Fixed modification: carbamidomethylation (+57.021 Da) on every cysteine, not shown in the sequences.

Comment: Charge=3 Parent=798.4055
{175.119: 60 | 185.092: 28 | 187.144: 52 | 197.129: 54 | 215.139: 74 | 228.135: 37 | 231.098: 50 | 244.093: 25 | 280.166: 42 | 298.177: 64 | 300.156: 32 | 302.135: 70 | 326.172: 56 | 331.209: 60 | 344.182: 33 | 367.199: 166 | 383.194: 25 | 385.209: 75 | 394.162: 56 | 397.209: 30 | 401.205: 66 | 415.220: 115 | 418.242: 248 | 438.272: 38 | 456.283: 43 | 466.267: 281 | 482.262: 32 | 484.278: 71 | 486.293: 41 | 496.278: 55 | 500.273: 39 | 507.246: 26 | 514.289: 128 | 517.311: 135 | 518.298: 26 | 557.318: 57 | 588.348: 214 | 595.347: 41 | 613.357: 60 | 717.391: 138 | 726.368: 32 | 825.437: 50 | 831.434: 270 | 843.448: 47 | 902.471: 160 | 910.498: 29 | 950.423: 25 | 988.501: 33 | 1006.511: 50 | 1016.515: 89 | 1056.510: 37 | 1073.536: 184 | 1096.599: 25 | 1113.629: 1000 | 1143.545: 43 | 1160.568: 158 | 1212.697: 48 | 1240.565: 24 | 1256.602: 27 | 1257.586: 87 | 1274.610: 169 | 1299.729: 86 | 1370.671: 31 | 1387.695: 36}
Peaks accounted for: y1 (175.119), a2 (187.144), b2-H2O (197.129), b2 (215.139), internal LN (228.135), internal TE (231.098), internal NE (244.093), internal EAV (300.156), internal TEA (302.135), b3-H2O (326.172), y3 (331.209), b3 (344.182), internal TEY (394.162), b4-H2O (397.209), internal TEAV (401.205), b4 (415.220), y4 (418.242), a5 (486.293), b5-H2O (496.278), internal TEYL (507.246), b5 (514.289), y5 (517.311), y6 (588.348), b6-H2O (595.347), b6 (613.357), y7 (717.391), b8-H2O (825.437), y8 (831.434), b8 (843.448), y9 (902.471), b9-H2O (988.501), b9 (1006.511), y10 (1016.515), y11-NH3 (1056.510), y11 (1073.536), y12-NH3 (1143.545), y12 (1160.568), y13-H2O (1256.602), y13-NH3 (1257.586), y13 (1274.610), y14-NH3 (1370.671), y14 (1387.695)
Peptide call: LTEAVVTEYLNSGNANEAVSGVR
Certainty: 0.99
Mods: none | Chemical formula: C101H165N29O38 | Monoisotopic mass: 2392.1870 Da | Precursor mass error: +3.2 ppm | Explained intensity: 60% | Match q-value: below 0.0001 | Observed mass: 2392.195 Da | Residues the ladder does not order: L1-T2, T7-E8, G21-V22
Probable co-eluting peptide: SPISVPGGSALISNLGK/2 at m/z 798.95, with b2 (185.092), b3 (298.177), b4 (385.209), b5 (484.278), y5 (518.298), y12 (1113.629), y13 (1212.697), y14 (1299.729)

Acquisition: The sample analysed here came from Cricetulus griseus. Recorded for this sample: strain: CHO-K1GS (non-antibody producing); material: cell pellet; medium: CD FortiCHO with 4 mM L-glutamine; treatment: cycloheximide before harvest; dose: 100 µg/ml for 5 min; time: 96 h (exponential phase). enzyme=trypsin. Instrument: Orbitrap Eclipse, HCD.